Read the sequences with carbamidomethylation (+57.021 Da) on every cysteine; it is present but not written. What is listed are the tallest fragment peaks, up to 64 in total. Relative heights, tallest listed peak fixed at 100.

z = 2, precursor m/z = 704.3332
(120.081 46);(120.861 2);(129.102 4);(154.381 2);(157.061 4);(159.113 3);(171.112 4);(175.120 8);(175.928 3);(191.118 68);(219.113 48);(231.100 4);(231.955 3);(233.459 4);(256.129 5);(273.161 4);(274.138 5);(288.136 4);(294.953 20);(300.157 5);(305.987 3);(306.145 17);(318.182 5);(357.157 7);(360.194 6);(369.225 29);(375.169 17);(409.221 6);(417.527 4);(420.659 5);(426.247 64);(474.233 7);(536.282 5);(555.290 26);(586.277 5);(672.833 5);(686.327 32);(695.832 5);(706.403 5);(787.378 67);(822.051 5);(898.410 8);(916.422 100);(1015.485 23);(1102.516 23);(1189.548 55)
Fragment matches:
- y1, 175.120
- y3, 369.225
- y4, 426.247
- y5, 555.290
- y6, 686.327
- y7, 787.378
- y8, 916.422
- y9, 1015.485
- y10, 1102.516
- y11, 1189.548
- b2, 219.113
- b3, 306.145
- y4-NH3, 409.221
- y8-H2O, 898.410
- y11-H2O²⁺, 586.277
- b3-H2O, 288.136
- b4-H2O, 375.169
- b5-H2O, 474.233
- a2, 191.118
- int. SSV-H2O, 256.129
- int. SSV, 274.138
- F immonium, 120.081
Match: AFSSVETMEGPPR (prob. 0.99)
Modified residues: none; Molecular formula: C60H94N16O21S; Calculated mass: 1406.6500 Da; Precursor error: +1.3 ppm; Matched intensity: 85%; Backbone bonds with an ion: 10 of 12; Protein match: Zinc finger protein 581 (ZNF581, Q9P0T4); Order not fixed by the main ion series: A1-F2

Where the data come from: Species sampled: Homo sapiens. How were the ions fragmented? By HCD.